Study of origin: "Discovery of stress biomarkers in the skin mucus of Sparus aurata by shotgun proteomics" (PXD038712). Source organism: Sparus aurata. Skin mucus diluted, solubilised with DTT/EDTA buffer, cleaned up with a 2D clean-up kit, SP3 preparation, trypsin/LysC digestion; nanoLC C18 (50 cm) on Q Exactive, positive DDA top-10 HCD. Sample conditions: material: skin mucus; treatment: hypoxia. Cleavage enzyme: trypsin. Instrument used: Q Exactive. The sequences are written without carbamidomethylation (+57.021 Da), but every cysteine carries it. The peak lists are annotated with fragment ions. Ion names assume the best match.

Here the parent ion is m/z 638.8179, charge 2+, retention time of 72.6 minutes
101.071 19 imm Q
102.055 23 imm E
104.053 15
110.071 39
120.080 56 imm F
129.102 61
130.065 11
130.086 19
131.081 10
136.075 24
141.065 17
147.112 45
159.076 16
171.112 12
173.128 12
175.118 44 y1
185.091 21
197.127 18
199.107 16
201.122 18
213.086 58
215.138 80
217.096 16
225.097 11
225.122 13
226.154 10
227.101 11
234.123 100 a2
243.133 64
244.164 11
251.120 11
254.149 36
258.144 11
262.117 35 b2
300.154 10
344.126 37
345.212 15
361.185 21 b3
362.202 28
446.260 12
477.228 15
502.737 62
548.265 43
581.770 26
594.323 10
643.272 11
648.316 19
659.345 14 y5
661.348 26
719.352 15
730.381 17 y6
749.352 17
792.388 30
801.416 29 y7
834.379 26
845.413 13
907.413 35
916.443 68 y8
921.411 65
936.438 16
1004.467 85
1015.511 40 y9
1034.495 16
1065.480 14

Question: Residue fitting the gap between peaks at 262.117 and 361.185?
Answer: Gap of 99.068 observed, consistent with residue mass 99.068 for valine (V).

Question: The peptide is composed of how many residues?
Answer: The peptide is 11 residues long.

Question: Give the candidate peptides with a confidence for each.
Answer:
  NFVDAANQLER	98%
Further peaks fit a co-eluting peptide: GTIPDMIADSQK, charge 2, m/z 638.32; its peaks: y1 147.112, b2 159.076, y3 362.202, y4 477.228, y5 548.265, y6 661.348, y7 792.388, y8 907.413, y9 1004.467